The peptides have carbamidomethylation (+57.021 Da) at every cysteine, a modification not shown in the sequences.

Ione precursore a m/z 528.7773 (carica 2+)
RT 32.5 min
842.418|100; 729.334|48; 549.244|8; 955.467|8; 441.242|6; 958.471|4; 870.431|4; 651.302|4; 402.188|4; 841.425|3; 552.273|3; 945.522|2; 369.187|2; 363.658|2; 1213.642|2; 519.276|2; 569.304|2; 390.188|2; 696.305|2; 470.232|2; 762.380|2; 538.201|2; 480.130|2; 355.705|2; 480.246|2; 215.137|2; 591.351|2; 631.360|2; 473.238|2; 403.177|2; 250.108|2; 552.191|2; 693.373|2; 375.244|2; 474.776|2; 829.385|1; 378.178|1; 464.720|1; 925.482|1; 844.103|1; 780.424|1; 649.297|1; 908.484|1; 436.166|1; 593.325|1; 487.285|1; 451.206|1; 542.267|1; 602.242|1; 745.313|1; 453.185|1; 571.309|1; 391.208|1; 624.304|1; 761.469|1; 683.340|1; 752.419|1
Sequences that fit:
1. TILCQFFK	98%
Modifications: only the fixed ones
Precursor error: -6.9 ppm
Share of listed intensity explained: 63%
Cleavages seen: 4 of 7
Source protein: C3H1-type domain-containing protein (PDIGIT_LOCUS846, A0A9W4U0J9)
Location: 94-101
Protein's organism: Periconia digitata
Measured neutral mass: 1055.540 Da
Fragment ions:
  842.418 y6
  729.334 y5
  549.244 LCQF internal
  441.242 y3
  552.273 y4-NH3
  569.304 y4
  215.137 b2

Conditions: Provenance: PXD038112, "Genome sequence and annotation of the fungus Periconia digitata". The material is from Periconia digitata. Sample conditions: strain: Y3 (CNCM I-4278); material: mycelium. The protease here was trypsin. Spectra were acquired on timsTOF Pro.